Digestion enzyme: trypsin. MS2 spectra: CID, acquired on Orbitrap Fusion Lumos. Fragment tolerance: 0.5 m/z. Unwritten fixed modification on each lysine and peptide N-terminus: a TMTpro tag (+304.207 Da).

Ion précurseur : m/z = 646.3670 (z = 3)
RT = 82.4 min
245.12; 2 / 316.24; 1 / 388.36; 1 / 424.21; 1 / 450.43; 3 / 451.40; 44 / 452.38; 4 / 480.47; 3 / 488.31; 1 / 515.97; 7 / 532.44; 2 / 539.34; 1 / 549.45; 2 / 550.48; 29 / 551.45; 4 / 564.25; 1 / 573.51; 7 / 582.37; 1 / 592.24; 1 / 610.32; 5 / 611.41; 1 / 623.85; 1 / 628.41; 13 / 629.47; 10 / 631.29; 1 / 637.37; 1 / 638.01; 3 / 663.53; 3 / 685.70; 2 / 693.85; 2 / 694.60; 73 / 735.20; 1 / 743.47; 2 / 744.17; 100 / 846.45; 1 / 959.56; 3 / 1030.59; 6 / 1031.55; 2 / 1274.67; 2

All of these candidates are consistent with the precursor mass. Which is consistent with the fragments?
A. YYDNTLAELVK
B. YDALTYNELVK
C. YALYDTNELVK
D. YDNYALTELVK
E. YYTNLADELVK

YYTNLADELVK, choice E. Tally of matched b and y ions: 7 for A, 6 for B, 7 for C, 6 for D and 9 for E.

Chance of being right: 99%
Annotation:
451.40: y1
550.48: y2
663.53: y3
846.45: b4
959.56: b5
480.47: b5(2+)
1030.59: b6
515.97: b6(2+)
573.51: b7(2+)
1274.67: b8
638.01: b8(2+)
694.60: b9(2+)
744.17: b10(2+)
452.38: y1 isotope
551.45: y2 isotope
1031.55: b6 isotope